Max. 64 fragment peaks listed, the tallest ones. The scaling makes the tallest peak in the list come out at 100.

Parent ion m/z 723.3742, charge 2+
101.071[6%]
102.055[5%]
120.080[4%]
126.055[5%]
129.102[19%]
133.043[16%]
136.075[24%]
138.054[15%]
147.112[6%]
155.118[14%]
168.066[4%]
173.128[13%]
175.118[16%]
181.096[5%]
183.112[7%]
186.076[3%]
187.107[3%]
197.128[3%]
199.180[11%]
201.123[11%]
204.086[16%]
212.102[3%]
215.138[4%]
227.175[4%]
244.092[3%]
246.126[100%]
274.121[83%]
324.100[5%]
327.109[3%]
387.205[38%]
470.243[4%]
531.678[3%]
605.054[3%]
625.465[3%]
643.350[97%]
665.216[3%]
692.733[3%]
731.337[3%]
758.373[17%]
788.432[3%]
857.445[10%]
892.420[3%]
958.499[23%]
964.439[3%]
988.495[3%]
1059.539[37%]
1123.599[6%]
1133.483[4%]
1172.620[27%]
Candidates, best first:
1) C[+57.0215]LLTTVDPNTGVR, probability 0.99
Modified residues: carbamidomethylation on C1
Chemical formula: C60H104N18O21S
Calculated mass: 1444.7344 Da
Precursor mass error: -0.4 ppm
Intensity explained: 74%
Bonds covered: 7 of 12
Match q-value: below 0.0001
Protein match: MOSC domain-containing protein (TRIADDRAFT_24819, B3RWG5)
Residues: 256-268
Explained peaks:
175.118 → y1 +R
643.350 → y6
758.373 → y7 +D
857.445 → y8 +V
958.499 → y9 +T
1059.539 → y10 +T
1172.620 → y11 +L
274.121 → b2 +C[+57.0215]L
387.205 → b3 +L
470.243 → b4-H2O
133.043 → a1
246.126 → a2
173.128 → int(TV-CO)
183.112 → int(TV-H2O)
197.128 → int(LT-H2O)
199.180 → int(LL-CO)
201.123 → int(TV)
212.102 → int(PN)
215.138 → int(LT)
227.175 → int(LL)

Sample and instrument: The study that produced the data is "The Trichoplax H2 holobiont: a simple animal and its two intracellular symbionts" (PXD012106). Taxonomy: Trichoplax sp. H2. Sample details: material: whole animals. Digest: trypsin. Which instrument and fragmentation? Q Exactive and HCD.